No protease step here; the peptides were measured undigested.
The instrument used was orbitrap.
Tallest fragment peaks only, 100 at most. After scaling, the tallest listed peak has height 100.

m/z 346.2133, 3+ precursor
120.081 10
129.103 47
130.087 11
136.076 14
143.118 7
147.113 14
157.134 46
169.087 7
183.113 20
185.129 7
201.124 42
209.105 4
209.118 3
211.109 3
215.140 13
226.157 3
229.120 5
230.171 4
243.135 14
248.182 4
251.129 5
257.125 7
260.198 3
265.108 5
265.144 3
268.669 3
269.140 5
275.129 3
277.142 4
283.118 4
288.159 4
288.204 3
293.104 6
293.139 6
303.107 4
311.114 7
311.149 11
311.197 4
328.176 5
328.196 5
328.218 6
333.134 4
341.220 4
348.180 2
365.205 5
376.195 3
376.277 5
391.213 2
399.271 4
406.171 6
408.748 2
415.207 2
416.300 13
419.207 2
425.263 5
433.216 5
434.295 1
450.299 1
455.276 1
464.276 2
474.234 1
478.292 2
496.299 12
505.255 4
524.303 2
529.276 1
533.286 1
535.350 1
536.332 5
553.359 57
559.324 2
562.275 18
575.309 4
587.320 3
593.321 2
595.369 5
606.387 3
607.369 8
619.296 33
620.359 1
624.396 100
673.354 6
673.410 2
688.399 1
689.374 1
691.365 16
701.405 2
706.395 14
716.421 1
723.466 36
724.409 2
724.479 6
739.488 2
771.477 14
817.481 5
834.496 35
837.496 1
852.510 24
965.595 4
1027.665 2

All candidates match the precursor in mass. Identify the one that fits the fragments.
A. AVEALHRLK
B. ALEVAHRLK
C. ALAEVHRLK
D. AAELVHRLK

Answer B: ALEVAHRLK. The b and y ion matches total 5 for A, 9 for B, 7 for C and 5 for D.

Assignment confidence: secure
Interpreted peaks:
- y1-H2O, 129.10
- y1-NH3, 130.09
- y1, 147.11
- a2, 157.13
- b2, 185.13
- internal EV-CO, 201.12
- internal AH, 209.11
- internal EV-H2O, 211.11
- internal LE-CO, 215.14
- internal EV, 229.12
- internal LE, 243.14
- y2, 260.20
- y4-NH3^2, 268.67
- internal AHR, 365.21
- y3-NH3, 399.27
- y3, 416.30
- internal VAHR, 464.28
- internal AHRL, 478.29
- y4-H2O, 535.35
- y4-NH3, 536.33
- y4, 553.36
- y5-NH3, 607.37
- y5, 624.40
- y6, 723.47
- y7-H2O, 834.50
- y7, 852.51
- y8, 965.60